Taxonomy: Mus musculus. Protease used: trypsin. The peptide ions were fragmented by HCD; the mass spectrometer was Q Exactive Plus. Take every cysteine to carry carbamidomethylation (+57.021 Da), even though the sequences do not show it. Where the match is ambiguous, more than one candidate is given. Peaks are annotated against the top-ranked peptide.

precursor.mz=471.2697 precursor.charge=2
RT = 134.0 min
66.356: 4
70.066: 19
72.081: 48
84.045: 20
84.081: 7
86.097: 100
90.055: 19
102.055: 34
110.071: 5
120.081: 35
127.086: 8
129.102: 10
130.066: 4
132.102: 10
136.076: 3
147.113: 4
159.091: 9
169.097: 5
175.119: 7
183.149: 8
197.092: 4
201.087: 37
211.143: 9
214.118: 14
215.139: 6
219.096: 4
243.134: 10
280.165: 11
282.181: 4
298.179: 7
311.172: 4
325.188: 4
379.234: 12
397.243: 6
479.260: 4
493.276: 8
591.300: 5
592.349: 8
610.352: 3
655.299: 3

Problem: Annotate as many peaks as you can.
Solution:
- P immonium, 70.066
- V immonium, 72.081
- E-H2O immonium, 84.045
- L/I immonium, 86.097
- y1, 90.055
- E immonium, 102.055
- internal-PL-CO, 183.149
- b2-NH3, 197.092
- y2-H2O, 201.087
- internal-PL, 211.143
- b2, 214.118
- internal-LE-CO, 215.139
- y2, 219.096
- internal-LE, 243.134
- b3, 311.172
- internal-NPL, 325.188
- internal-PLSV, 397.243
- b5-H2O, 493.276
- b6-H2O, 592.349
- b6, 610.352

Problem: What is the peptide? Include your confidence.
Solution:
- VNPLSVLEA [99%]